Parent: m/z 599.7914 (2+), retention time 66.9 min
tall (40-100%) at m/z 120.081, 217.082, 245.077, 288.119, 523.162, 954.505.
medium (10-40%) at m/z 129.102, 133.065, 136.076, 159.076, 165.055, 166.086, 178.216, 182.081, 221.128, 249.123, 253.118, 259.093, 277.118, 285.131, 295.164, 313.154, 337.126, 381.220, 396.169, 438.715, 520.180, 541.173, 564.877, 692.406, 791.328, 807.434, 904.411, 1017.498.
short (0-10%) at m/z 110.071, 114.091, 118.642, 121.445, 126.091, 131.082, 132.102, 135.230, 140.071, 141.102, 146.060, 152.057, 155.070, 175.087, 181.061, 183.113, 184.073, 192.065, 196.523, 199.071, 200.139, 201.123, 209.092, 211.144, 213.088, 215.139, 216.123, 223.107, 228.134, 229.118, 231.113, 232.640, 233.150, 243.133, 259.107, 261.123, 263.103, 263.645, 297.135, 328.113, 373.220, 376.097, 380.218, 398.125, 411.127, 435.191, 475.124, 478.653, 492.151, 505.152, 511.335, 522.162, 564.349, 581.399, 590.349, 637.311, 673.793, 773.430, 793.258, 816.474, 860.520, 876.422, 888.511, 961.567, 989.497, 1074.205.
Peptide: DEFDQRILY - high
Chemical formula: C54H79N13O18; Theoretical neutral mass: 1197.5666 Da; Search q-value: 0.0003; Taxon: Homo sapiens; Neutral mass: 1197.568 Da
Matched peaks:
m/z 120.081: F immonium
m/z 136.076: Y immonium
m/z 182.081: y1
m/z 217.082: a2
m/z 245.077: b2
m/z 295.164: y2
m/z 396.169: b6++
m/z 511.335: internal QRIL
m/z 564.349: y4
m/z 692.406: y5
m/z 791.328: b6
m/z 807.434: y6
m/z 876.422: a7
m/z 904.411: b7
m/z 954.505: y7
m/z 989.497: a8
m/z 1017.498: b8

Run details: Source species: Homo sapiens. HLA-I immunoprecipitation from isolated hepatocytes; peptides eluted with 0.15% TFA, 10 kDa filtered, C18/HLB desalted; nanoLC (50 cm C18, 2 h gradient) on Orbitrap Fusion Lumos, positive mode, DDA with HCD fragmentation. These are peptides measured without any protease digest. Spectra from Orbitrap Fusion Lumos, fragmentation method HCD.